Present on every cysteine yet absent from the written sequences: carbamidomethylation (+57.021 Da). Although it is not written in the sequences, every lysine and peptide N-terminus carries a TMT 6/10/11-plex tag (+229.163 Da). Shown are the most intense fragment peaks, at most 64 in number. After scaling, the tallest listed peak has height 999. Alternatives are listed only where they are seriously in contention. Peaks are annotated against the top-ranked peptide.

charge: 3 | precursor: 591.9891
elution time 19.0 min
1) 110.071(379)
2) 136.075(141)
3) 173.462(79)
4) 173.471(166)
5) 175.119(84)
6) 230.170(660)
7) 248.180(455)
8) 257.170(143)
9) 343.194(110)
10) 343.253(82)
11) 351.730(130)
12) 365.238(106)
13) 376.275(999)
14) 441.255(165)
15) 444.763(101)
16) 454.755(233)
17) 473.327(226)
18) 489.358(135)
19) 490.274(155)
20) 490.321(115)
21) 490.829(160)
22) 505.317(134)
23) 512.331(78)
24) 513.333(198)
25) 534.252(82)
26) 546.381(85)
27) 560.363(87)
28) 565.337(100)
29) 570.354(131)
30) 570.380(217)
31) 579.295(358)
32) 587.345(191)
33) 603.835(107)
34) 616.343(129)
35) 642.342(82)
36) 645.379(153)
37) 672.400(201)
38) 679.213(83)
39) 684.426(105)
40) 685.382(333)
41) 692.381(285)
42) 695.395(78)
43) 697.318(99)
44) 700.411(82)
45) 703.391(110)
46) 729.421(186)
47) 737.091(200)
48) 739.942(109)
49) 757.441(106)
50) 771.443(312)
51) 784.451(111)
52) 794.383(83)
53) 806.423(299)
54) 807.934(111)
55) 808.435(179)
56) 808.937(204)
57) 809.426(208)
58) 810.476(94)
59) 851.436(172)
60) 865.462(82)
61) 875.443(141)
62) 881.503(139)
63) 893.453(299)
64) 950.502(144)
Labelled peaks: 376.275 y1; 513.333 y2; 257.170 y2^2+; 570.354 y3; 685.382 y4; 343.194 y4^2+; 784.451 y5; 881.503 y6; 441.255 y6^2+; 579.295 b3; 692.381 b4; 806.423 b5; 893.453 b6; 875.443 b6-H2O; 865.462 a6; 110.071 immonium H; 230.170 whole tag
Peptide call: SFDLNSPVDGHK
Match probability: 0.99
Molecular formula: C73[13C]8H126N18[15N]2O24
Precursor mass error: -0.5 ppm
Matched intensity: 42%
Cleavages seen: 9 of 11
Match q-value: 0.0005
Organism: Chaetomium thermophilum
Observed mass: 1772.945 Da
Residues whose order the peaks leave open: S1-D3

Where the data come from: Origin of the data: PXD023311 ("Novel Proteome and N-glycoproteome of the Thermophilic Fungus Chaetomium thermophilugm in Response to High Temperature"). Material from Thermochaetoides thermophila was analysed. Recorded for this sample: strain: CGMCC 3.17990; material: mycelium; medium: CCM medium; time: 3 days growth; temperature: 30, 50 and 55 °C mixed in one TMT set; fraction: 18. Proteins were proteolysed with trypsin. Run on Q Exactive Plus, fragmented with HCD.